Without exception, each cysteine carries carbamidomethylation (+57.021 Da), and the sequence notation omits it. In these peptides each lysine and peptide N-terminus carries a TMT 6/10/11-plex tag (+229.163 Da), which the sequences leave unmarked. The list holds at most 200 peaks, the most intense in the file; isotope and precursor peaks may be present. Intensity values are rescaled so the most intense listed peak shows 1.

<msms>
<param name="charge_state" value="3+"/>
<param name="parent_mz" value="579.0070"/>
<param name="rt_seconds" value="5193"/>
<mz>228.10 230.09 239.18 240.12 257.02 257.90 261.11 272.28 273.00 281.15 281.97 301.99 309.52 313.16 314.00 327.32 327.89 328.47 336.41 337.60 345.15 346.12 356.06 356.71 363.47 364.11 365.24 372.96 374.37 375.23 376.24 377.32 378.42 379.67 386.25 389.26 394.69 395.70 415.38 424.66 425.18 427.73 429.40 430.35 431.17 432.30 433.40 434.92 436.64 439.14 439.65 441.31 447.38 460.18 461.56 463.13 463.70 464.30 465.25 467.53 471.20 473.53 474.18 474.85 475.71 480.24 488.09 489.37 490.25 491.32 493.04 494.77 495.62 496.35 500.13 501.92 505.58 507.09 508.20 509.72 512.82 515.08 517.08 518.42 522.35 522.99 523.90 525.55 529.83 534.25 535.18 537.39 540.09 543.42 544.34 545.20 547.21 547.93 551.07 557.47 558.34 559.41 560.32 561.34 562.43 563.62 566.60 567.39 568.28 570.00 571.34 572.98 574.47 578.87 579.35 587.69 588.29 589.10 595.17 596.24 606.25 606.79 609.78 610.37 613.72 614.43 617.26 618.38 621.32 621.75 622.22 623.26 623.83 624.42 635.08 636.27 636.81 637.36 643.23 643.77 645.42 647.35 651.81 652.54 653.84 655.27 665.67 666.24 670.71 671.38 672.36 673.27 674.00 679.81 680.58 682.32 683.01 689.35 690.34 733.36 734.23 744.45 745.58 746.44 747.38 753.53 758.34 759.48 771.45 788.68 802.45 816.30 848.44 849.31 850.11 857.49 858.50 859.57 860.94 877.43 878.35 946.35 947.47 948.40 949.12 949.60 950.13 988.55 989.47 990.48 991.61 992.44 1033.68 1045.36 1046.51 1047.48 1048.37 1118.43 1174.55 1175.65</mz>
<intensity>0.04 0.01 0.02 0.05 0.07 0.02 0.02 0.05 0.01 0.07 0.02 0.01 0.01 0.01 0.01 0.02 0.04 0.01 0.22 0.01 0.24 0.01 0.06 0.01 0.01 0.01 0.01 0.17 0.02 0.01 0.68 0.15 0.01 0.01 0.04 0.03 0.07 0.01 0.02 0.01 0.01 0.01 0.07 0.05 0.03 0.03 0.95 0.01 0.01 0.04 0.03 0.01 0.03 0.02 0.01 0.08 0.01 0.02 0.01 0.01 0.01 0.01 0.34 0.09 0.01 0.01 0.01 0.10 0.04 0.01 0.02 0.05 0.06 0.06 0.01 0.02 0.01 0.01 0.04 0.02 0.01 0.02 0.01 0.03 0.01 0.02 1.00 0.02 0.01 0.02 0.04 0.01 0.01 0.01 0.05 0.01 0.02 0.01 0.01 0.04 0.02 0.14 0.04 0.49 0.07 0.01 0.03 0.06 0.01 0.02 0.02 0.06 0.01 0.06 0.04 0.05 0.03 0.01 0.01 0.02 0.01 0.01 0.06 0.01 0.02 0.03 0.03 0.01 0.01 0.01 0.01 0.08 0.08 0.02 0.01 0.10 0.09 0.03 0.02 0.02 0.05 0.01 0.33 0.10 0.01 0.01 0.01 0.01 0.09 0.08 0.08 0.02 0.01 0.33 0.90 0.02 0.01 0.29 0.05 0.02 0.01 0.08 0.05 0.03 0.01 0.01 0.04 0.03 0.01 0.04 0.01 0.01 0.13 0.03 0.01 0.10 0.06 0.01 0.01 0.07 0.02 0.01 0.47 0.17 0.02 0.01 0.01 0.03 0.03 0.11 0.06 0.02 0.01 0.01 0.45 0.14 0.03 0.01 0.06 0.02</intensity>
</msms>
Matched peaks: 345.15 [y4²⁺], 376.24 [y1], 377.32 [y1+i], 394.69 [y5²⁺], 433.40 [y2], 474.18 [b6²⁺], 523.90 [b7²⁺], 544.34 [y3-NH3], 545.20 [y3-NH3+i], 561.34 [y3], 562.43 [y3+i], 651.81 [b9²⁺ or y9²⁺], 672.36 [y4-NH3], 673.27 [y4-NH3+i], 679.81 [y10²⁺], 680.58 [b10²⁺], 689.35 [y4], 690.34 [y4+i], 848.44 [b5], 849.31 [b5+i], 947.47 [b6], 948.40 [b6+i], 1046.51 [b7], 1047.48 [b7+i], 1174.55 [b8], 1175.65 [b8+i]
Proposed peptides:
1. FGLWDVVQQGK - firm
Molecular formula: C76[13C]8H129N17[15N]2O20
Theoretical neutral mass: 1733.9870 Da
Intensity explained: 59%
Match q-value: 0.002
Taxon: Escherichia coli
Neutral mass: 1733.999 Da
Specificity: one end was not made by the enzyme
Order taken from the database: G2-D5

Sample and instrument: The origin of the sample is Escherichia coli. Sample conditions: strain: DH5-alpha; material: cell lysate digest; medium: LB broth. The proteins were cleaved with trypsin. For these measurements the instrument was Orbitrap Fusion and fragmentation was done by CID. Fragment masses are of low resolution, good to about 0.5 m/z.